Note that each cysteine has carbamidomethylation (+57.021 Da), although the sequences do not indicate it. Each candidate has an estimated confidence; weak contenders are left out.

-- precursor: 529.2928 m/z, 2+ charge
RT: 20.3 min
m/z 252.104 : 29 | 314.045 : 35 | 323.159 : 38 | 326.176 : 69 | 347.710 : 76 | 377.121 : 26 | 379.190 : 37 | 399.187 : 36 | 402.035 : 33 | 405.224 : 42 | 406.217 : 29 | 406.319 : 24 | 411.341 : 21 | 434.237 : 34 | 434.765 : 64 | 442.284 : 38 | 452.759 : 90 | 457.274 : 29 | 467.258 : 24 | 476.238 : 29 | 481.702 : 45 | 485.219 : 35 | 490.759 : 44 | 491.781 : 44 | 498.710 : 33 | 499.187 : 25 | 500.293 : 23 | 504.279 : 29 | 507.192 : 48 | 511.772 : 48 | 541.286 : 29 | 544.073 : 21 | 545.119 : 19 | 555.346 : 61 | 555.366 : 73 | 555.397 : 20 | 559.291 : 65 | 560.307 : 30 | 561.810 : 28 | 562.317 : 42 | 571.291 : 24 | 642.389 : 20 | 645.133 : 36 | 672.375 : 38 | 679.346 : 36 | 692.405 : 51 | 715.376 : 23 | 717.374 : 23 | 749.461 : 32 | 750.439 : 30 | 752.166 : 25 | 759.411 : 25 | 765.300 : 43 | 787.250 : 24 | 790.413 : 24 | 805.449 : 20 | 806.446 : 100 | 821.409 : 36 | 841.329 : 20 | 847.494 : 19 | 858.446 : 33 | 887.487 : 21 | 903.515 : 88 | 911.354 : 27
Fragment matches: y4 = 442.284; y5 = 555.366; y9 = 903.515; b8 = 715.376; y3-NH3 = 326.176; b6-H2O = 485.219
Sequence: GPGPGHLVPAR, 50%

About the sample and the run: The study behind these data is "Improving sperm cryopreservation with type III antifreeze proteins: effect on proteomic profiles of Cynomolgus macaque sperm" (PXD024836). Recorded for this sample: organism: Macaca fascicularis; material: sperm. The proteins underwent trypsin digestion. Tandem mass spectra were obtained on timsTOF Pro.